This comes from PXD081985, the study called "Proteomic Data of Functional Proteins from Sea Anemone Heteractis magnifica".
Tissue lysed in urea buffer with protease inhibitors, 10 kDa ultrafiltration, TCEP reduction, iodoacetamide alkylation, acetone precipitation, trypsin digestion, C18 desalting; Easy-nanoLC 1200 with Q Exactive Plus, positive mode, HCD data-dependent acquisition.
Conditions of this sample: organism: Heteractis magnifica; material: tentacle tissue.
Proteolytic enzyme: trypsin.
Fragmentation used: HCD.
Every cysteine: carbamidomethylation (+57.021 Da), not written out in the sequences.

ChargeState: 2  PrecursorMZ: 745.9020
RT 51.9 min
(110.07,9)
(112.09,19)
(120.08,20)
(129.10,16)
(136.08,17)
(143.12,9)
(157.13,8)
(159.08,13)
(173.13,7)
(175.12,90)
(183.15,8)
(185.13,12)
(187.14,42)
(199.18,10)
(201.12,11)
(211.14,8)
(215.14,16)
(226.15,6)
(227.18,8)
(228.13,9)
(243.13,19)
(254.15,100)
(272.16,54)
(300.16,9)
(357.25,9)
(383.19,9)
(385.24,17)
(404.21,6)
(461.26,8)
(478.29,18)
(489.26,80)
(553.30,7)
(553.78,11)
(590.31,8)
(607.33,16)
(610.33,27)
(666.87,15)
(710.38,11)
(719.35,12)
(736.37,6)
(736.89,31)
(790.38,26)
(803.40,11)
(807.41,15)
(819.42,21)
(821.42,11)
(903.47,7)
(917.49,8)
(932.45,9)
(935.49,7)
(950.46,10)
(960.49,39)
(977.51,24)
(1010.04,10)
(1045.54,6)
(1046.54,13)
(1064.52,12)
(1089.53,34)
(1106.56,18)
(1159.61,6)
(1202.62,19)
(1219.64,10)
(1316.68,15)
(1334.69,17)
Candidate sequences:
1. ASILEGLAEEFRR (99%)
Elemental formula: C65H107N19O21 | Calculated mass: 1489.7889 Da | Precursor error: +0.4 ppm | Share of listed intensity explained: 76% | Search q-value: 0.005
Identified fragments:
(110.07,9) (?)
(112.09,19) (imm R-NH3)
(120.08,20) (imm F)
(129.10,16) (?)
(136.08,17) (?)
(143.12,9) (?)
(157.13,8) (LA-CO internal)
(159.08,13) (b2)
(173.13,7) (SI-CO internal)
(175.12,90) (y1)
(183.15,8) (?)
(185.13,12) (LA internal)
(187.14,42) (?)
(199.18,10) (IL-CO internal)
(201.12,11) (SI internal)
(211.14,8) (?)
(215.14,16) (LE-CO internal)
(226.15,6) (?)
(227.18,8) (IL internal)
(228.13,9) (?)
(243.13,19) (LE internal)
(254.15,100) (b3-H2O)
(272.16,54) (b3)
(300.16,9) (LEG internal)
(357.25,9) (a4)
(383.19,9) (?)
(385.24,17) (b4)
(404.21,6) (y6^2+)
(461.26,8) (y3-NH3)
(478.29,18) (y3)
(489.26,80) (y8^2+)
(553.30,7) (b6-H2O)
(553.78,11) (y9^2+)
(590.31,8) (y4-NH3)
(607.33,16) (y4)
(610.33,27) (y10^2+)
(666.87,15) (y11^2+)
(710.38,11) (y12^2+)
(719.35,12) (y5-NH3)
(736.37,6) (y5)
(736.89,31) (prec-H2O^2+)
(790.38,26) (y6-NH3)
(803.40,11) (?)
(807.41,15) (y6)
(819.42,21) (?)
(821.42,11) (?)
(903.47,7) (y7-NH3)
(917.49,8) (?)
(932.45,9) (?)
(935.49,7) (?)
(950.46,10) (?)
(960.49,39) (y8-NH3)
(977.51,24) (y8)
(1010.04,10) (?)
(1045.54,6) (?)
(1046.54,13) (?)
(1064.52,12) (?)
(1089.53,34) (y9-NH3)
(1106.56,18) (y9)
(1159.61,6) (?)
(1202.62,19) (y10-NH3)
(1219.64,10) (y10)
(1316.68,15) (b12)
(1334.69,17) (?)